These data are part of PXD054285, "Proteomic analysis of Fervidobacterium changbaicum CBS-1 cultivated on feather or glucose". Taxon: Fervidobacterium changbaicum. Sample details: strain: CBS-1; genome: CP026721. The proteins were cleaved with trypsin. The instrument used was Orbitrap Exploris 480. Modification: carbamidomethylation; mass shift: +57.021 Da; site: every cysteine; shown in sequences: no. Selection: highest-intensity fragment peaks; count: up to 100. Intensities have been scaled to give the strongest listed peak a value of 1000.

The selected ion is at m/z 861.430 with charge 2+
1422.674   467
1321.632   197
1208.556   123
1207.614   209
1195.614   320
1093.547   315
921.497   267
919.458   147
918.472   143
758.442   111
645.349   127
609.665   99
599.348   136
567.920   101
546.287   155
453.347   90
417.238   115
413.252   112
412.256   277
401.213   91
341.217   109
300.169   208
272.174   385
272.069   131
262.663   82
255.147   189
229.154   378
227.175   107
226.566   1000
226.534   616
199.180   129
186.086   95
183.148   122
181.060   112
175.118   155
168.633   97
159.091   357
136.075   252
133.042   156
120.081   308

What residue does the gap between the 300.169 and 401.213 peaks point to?
Between the peaks lies a gap of 101.044, matching threonine (T), for which the residue mass is 101.048.

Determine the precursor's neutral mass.
1720.845 Da, obtained as 2 × (m/z − 1.00728).

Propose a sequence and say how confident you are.
- WLTNNGDYLVELER | 99%

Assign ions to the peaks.
mz,ion
136.08,imm. Y
159.09,imm. W
175.12,y1
272.17,a2
300.17,b2
401.21,b3
417.24,y3
546.29,y4
645.35,y5
758.44,y6
921.50,y7
1093.55,y9
1321.63,y11
1422.67,y12

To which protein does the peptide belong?
DegT/DnrJ/EryC1/StrS family aminotransferase (CBS1_08555, A0AAE6CEB6), residues 27 to 40.

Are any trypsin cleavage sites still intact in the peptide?
Zero.